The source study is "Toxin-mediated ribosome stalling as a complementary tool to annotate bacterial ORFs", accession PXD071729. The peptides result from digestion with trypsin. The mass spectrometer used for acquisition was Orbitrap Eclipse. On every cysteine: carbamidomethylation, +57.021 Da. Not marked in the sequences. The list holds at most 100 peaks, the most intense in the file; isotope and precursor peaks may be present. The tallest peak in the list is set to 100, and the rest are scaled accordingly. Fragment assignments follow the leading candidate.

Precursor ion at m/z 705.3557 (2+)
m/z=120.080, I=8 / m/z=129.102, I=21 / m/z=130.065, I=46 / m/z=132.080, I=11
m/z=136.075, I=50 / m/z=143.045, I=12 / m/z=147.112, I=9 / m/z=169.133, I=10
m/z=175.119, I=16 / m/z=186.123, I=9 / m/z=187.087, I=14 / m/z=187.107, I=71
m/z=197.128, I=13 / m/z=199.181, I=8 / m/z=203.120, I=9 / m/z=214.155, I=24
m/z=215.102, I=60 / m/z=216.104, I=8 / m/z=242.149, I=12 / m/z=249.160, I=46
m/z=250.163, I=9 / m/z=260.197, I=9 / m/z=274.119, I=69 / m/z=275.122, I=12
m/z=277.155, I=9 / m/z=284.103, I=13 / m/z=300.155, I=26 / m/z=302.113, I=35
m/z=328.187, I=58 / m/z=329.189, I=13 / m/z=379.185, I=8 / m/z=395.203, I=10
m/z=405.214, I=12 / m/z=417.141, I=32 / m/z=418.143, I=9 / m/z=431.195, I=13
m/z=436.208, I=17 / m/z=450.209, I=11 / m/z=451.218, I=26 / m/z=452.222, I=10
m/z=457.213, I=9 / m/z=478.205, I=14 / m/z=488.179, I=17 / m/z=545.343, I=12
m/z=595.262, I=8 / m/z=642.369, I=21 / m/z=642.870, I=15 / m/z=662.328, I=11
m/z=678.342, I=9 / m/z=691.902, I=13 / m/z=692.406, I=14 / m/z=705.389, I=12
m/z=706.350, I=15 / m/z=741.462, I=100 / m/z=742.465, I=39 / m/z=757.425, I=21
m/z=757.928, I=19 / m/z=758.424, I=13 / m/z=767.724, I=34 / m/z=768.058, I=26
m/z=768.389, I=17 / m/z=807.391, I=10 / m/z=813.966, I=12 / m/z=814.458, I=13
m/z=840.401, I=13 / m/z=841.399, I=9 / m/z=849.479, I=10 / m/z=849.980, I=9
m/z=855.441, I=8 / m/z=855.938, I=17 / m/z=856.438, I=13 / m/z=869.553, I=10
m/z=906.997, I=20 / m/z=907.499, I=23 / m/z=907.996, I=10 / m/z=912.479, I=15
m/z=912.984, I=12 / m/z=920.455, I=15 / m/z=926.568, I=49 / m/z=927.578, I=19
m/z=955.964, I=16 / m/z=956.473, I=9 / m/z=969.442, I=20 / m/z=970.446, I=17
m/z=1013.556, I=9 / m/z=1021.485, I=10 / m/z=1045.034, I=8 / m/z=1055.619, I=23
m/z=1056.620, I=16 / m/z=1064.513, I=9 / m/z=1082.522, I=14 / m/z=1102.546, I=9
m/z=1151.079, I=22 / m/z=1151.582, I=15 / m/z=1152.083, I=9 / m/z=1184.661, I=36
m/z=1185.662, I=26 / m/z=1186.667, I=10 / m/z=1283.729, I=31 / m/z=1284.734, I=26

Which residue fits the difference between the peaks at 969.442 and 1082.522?
The residue mass of leucine or isoleucine (L/I) is 113.084, which matches the gap of 113.080.

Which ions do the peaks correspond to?
136.075 = immonium Y, 175.119 = y1, 187.107 = a2, 215.102 = b2, 216.104 = b2 13C, 328.187 = b3, 329.189 = b3 13C, 395.203 = y3, 595.262 = y4-H2O, 840.401 = y6, 841.399 = y6 13C, 969.442 = y7, 970.446 = y7 13C, 1064.513 = y8-H2O, 1082.522 = y8

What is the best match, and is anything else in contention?
DVLLEQVW(diox)GYR
Probability: 0.90

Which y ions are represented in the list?
y1, y3, y6, y7 and y8.

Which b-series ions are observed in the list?
b2 and b3.